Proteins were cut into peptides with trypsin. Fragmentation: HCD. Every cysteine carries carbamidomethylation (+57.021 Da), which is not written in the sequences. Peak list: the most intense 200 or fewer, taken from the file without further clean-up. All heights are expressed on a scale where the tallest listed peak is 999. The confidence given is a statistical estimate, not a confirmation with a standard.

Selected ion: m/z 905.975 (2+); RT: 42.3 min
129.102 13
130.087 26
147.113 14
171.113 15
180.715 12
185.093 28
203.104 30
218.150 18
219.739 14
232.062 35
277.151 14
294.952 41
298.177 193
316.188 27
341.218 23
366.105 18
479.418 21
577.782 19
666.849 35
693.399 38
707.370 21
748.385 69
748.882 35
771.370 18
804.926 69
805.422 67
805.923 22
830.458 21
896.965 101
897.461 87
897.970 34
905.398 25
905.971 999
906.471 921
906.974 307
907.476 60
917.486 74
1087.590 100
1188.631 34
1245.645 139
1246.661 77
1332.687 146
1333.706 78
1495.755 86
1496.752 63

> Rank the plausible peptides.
{"TTLYSGTGLSVNRENAK": "99%"}

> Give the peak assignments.
ion	m/z
y1	147.113
y2	218.150
y7	830.458
y8	917.486
y10	1087.590
y11	1188.631
y12	1245.645
y13	1332.687
y13++	666.849
y14	1495.755
y14++	748.385
y15++	804.926
b2	203.104
b3	316.188
y1-H2O	129.102
y1-NH3	130.087
b2-H2O	185.093
b3-H2O	298.177
p-H2O++	896.965
p++	905.971
GL internal	171.113
y14++ isotope	748.882
y15++ isotope	805.422
y15++ 2nd isotope	805.923
p-H2O++ isotope	897.461
p-H2O++ 2nd isotope	897.970
p++ isotope	906.471
p++ 2nd isotope	906.974
p++ 3rd isotope	907.476
y14 isotope	1496.752

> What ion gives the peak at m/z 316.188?
mz=316.188; ion=b3; description=the first 3 residues (TTL), charge 1+

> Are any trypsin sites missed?
missed=1; after R13.

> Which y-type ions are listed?
y1, y2, y7, y8, y10, y11, y12, y13, y14 and y15.

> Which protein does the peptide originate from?
Phosphatase and actin regulator 2 (PHACTR2, O75167), residues 383 to 399.